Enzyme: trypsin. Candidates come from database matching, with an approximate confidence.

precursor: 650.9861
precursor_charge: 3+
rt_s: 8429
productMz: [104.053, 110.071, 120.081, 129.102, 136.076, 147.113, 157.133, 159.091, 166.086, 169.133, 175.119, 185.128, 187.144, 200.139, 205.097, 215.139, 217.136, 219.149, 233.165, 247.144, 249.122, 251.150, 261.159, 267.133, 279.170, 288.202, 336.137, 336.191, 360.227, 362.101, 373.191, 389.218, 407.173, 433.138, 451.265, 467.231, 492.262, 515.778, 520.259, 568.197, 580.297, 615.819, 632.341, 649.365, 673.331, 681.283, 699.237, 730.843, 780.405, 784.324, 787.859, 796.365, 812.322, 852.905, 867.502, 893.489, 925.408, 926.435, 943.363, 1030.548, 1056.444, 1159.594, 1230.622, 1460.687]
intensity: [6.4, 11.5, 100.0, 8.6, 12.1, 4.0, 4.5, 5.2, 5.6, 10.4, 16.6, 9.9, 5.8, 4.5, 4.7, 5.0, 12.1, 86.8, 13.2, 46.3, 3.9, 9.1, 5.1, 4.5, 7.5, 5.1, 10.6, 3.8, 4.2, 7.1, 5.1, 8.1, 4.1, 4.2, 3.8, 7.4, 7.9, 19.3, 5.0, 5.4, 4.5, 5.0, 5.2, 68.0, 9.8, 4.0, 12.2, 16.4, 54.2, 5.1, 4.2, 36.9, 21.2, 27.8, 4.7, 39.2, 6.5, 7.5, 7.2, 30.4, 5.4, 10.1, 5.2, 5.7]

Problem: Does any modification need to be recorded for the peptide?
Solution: Nope.

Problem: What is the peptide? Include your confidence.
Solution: VFIMDDAEHLMPTYLR - near certain, 99%

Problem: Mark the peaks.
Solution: y1 175.119 | y2 288.202 | y3 451.265 | y5 649.365 | y6 780.405 | y7 893.489 | y8 1030.548 | y8++ 515.778 | y9 1159.594 | y9++ 580.297 | y10 1230.622 | y10++ 615.819 | y11++ 673.331 | y12 1460.687 | y12++ 730.843 | y13++ 796.365 | y14++ 852.905 | y15++ 926.435 | b2 247.144 | b3 360.227 | y5-NH3 632.341 | a2 219.149 | FI-CO internal 233.165 | HL internal 251.150 | FI internal 261.159 | MDD internal 362.101 | MDDA internal 433.138 | immonium M 104.053 | immonium H 110.071 | immonium F 120.081 | immonium Y 136.076

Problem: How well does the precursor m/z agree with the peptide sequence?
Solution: Against the calculated m/z of 650.9866, the error is -0.8 ppm.

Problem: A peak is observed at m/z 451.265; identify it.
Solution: For m/z 451.265, the assignment is y3: the last 3 residues (YLR), charge 1+.

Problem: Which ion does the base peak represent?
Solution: The identity of the m/z 120.081 peak is immonium F: the immonium ion of phenylalanine.